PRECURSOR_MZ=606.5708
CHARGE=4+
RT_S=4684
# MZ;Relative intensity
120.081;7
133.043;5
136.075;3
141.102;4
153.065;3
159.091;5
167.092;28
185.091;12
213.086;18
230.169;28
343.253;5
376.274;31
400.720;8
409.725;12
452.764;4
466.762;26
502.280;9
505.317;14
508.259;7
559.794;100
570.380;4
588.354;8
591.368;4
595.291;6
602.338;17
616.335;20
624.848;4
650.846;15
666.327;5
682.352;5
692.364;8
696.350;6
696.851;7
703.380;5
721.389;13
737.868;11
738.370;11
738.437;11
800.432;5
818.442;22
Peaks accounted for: 120.08 F immonium, 133.04 C(cam) immonium, 185.09 internal-PD-CO, 213.09 internal-PD, 230.17 intact tag, 343.25 b1, 376.27 y1, 400.72 y5-H2O++, 409.73 y5++, 466.76 b5++, 502.28 b6++, 505.32 y2, 559.79 b7++, 588.35 y3-H2O, 591.37 b3, 616.34 b8++, 696.35 b9++, 696.85 b9++ 13C, 703.38 y4-H2O, 721.39 y4, 737.87 b10-H2O++, 738.37 b10-H2O++ 13C, 738.44 b4, 800.43 y5-H2O, 818.44 y5
Peptide matches: {"[TMT6plex]-LFTFH[Carbamidomethyl]ADIC[Carbamidomethyl]TLPDTEK[TMT6plex]": 0.90}
Theoretical neutral mass: 2422.2608 Da | Precursor error: -2.8 ppm | Matched intensity: 77% | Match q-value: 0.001 | Protein: Albumin (ALB, P02769) | Position in protein: 529-544

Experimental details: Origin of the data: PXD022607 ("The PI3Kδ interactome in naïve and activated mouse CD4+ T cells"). Sample organism: Mus musculus. The sample: material: CD4+ T cell blasts; extract: streptavidin affinity purification; mixed: p110δ-AviTag vs control pull-down, unstimulated vs TCR-stimulated. Enzyme: trypsin. Spectra were recorded on Q Exactive Plus using HCD fragmentation.